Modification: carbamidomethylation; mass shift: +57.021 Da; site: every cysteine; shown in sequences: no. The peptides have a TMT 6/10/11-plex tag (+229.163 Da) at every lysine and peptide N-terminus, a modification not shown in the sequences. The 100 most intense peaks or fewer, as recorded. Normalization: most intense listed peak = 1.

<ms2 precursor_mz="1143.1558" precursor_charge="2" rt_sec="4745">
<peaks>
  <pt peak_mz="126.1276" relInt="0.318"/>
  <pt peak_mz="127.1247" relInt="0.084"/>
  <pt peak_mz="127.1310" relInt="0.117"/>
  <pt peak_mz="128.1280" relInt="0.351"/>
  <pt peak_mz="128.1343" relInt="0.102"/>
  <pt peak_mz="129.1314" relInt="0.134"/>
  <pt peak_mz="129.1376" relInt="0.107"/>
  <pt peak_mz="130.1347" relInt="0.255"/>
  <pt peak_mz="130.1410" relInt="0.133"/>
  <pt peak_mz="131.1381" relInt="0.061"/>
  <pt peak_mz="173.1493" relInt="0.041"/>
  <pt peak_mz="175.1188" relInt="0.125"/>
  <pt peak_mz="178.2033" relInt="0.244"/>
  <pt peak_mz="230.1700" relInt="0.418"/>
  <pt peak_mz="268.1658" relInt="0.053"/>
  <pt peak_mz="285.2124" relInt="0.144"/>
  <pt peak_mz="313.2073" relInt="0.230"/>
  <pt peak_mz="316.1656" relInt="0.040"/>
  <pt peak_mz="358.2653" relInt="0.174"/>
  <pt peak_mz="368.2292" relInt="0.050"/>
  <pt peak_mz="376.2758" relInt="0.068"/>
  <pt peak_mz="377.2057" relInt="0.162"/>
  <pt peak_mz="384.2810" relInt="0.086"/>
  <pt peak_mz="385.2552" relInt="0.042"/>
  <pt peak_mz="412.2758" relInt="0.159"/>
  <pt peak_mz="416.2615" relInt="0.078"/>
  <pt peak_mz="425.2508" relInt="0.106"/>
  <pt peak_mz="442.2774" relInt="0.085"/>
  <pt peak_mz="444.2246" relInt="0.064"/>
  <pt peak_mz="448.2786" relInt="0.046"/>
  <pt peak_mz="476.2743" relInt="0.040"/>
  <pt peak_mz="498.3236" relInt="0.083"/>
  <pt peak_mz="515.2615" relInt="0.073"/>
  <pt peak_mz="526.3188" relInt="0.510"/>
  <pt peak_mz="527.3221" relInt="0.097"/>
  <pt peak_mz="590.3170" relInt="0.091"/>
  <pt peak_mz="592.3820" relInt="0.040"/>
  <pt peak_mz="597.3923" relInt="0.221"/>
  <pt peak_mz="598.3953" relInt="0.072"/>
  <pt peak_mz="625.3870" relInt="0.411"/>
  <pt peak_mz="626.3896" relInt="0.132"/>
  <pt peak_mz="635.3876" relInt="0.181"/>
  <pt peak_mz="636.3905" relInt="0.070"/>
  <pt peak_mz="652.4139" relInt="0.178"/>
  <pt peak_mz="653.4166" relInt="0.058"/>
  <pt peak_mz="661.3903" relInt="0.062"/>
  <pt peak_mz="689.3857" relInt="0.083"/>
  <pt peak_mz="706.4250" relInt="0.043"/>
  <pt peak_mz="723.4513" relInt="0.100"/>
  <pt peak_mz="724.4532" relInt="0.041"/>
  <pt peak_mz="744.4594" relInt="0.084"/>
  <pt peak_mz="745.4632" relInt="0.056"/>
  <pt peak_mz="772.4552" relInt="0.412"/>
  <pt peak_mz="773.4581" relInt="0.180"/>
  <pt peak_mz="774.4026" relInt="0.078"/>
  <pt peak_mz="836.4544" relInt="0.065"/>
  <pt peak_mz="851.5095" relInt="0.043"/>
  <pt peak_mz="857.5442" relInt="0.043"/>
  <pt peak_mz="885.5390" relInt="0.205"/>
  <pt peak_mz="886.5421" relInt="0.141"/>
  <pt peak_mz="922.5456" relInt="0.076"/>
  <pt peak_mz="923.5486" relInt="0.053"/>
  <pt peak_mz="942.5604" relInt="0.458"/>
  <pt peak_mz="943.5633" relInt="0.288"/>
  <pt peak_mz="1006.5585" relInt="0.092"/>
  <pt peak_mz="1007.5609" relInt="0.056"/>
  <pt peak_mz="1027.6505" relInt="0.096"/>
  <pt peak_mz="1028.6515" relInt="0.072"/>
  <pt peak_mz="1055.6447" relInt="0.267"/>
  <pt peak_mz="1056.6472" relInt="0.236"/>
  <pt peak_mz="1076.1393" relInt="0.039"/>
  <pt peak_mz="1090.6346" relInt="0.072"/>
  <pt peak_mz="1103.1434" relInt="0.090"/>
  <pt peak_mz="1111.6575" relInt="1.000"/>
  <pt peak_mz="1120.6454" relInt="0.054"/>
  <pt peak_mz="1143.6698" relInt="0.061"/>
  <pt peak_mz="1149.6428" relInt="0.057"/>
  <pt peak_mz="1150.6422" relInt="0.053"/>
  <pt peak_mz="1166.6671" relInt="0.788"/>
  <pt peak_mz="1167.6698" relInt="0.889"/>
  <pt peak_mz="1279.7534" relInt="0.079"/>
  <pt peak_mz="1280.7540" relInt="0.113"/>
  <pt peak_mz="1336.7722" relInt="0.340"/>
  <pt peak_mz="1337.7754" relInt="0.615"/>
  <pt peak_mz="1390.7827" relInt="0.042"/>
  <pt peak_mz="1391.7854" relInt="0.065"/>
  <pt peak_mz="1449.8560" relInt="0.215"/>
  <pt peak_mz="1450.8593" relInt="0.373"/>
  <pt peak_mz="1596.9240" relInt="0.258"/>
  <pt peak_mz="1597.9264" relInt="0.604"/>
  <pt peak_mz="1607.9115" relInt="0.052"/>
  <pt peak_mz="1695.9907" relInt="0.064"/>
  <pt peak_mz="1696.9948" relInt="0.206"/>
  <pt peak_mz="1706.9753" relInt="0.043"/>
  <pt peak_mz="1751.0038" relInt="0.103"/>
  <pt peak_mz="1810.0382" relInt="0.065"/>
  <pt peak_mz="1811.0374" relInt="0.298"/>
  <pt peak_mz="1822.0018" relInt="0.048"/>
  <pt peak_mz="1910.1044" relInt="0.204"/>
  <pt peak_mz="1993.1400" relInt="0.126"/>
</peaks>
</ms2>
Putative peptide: M(ox)VNVFLGIPFAQAPLGPLR
Conf.: secure
Mods: oxidation on M1; Elemental formula: C105[13C]4H174N25[15N]O25S; Precursor mass error: +0.1 ppm; Intensity explained: 66%; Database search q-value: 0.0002; Observed mass: 2284.297 Da
Peak assignments: [(126.1276, "tag reporter"), (127.1247, "tag reporter"), (127.1310, "tag reporter"), (128.1280, "tag reporter"), (128.1343, "tag reporter"), (129.1314, "tag reporter"), (129.1376, "tag reporter"), (130.1347, "tag reporter"), (130.1410, "tag reporter"), (131.1381, "tag reporter"), (175.1188, "y1"), (230.1700, "whole tag"), (268.1658, "internal GIP"), (316.1656, "internal PFA"), (368.2292, "y3-NH3"), (377.2057, "b1"), (385.2552, "y3"), (412.2758, "b2-CH4SO"), (425.2508, "y4-NH3"), (442.2774, "y4"), (444.2246, "internal PFAQ"), (448.2786, "a2"), (476.2743, "b2"), (515.2615, "internal PFAQA"), (526.3188, "b3-CH4SO"), (527.3221, "b3-CH4SO 13C"), (590.3170, "b3"), (625.3870, "b4-CH4SO"), (626.3896, "b4-CH4SO 13C"), (635.3876, "y6-NH3"), (636.3905, "y6-NH3 13C"), (652.4139, "y6"), (653.4166, "y6 13C"), (661.3903, "a4"), (689.3857, "b4"), (706.4250, "y7-NH3"), (723.4513, "y7"), (724.4532, "y7 13C"), (772.4552, "b5-CH4SO"), (773.4581, "b5-CH4SO 13C"), (836.4544, "b5"), (851.5095, "y8"), (885.5390, "b6-CH4SO"), (886.5421, "b6-CH4SO 13C"), (922.5456, "y9"), (923.5486, "y9 13C"), (942.5604, "b7-CH4SO"), (943.5633, "b7-CH4SO 13C"), (1006.5585, "b7"), (1007.5609, "b7 13C"), (1055.6447, "b8-CH4SO"), (1056.6472, "b8-CH4SO 13C"), (1149.6428, "y11-NH3"), (1150.6422, "y11-NH3 13C"), (1166.6671, "y11"), (1167.6698, "y11 13C"), (1279.7534, "y12"), (1280.7540, "y12 13C"), (1336.7722, "y13"), (1449.8560, "y14"), (1450.8593, "y14 13C"), (1596.9240, "y15"), (1695.9907, "y16"), (1810.0382, "y17")]

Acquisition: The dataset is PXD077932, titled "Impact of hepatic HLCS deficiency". Species of origin: Mus musculus. The sample: run type: fraction series; material: liver; genotype: Hlcs floxed; time: 24 h fasted; tmt mix: eGFP-injected control and iCre-injected Hlcs liver knockout; fraction: 24. Enzyme used for proteolysis: trypsin. The instrument was Orbitrap Fusion Lumos, and the fragmentation method was HCD.